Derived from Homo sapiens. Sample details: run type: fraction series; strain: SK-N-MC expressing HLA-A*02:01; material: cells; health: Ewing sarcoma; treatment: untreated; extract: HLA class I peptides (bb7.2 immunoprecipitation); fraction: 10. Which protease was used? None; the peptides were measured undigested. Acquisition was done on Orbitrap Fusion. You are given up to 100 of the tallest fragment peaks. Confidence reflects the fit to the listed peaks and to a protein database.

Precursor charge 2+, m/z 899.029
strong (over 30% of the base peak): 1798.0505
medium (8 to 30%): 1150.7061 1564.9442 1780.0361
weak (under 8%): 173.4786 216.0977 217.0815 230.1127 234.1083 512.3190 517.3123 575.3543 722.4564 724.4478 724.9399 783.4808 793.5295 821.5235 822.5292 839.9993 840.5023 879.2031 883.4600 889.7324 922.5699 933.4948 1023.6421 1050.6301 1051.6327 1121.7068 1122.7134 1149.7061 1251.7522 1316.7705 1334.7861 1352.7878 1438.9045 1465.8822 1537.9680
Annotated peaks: 234.11 [y2] | 512.32 [b4] | 722.46 [b6] | 821.52 [b7] | 922.57 [b8] | 1050.63 [b9] | 1149.71 [b10] | 575.35 [b10^2] | 216.10 [y2-H2O] | 217.08 [y2-NH3] | 793.53 [a7] | 1121.71 [a10]
Matches: {"RLLEPLVTQVTTLVNT": "very likely, 90%"}
Formula: C80H141N21O25; Monoisotopic mass: 1796.0407 Da; Matched intensity: 13%; Bonds covered: 7 of 15; Measured neutral mass: 1796.043 Da; Stretches of unproven order: R1-E4, P5-L6, T11-V14, N15-T16